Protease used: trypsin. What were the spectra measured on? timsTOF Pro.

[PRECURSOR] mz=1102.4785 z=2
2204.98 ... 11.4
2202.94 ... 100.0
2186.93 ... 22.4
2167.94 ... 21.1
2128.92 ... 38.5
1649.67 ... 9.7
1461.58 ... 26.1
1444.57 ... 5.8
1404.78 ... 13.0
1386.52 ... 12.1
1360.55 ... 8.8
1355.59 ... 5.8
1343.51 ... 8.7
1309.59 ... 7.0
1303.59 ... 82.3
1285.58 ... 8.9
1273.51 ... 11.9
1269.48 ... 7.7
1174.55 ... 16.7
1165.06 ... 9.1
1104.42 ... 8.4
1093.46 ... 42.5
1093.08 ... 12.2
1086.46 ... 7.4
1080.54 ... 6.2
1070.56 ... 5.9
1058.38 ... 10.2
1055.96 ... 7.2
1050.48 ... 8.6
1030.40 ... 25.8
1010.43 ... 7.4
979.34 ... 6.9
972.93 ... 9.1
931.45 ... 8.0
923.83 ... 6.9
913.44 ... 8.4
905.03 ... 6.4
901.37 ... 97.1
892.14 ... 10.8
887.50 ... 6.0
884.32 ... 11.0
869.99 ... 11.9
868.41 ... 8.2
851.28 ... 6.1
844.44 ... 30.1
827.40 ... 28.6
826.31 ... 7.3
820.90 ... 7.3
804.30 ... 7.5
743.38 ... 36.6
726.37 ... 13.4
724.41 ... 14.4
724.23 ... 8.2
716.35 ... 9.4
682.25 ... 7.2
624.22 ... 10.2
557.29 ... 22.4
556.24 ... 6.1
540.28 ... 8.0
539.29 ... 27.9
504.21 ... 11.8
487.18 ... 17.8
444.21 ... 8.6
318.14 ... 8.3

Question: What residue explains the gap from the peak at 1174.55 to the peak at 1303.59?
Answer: A difference of 129.04 is observed; it matches glutamate (E), residue mass 129.04.

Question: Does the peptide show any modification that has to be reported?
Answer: No, none.

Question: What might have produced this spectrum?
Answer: DNLTLWTSDQEPDNADANQG
Conf.: very strong

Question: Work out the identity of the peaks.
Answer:
  318.14 y3
  504.21 y5
  804.30 y8
  901.37 y9
  1030.40 y10
  1273.51 y12
  1360.55 y13
  1461.58 y14
  444.21 b4
  557.29 b5
  743.38 b6
  931.45 b8
  1174.55 b10
  1303.59 b11
  2128.92 b19
  487.18 y5-NH3
  884.32 y9-NH3
  1343.51 y13-NH3
  1444.57 y14-NH3
  539.29 b5-H2O
  827.40 b7-NH3
  913.44 b8-H2O
  1285.58 b11-H2O
  1093.46 parent-H2O(2+)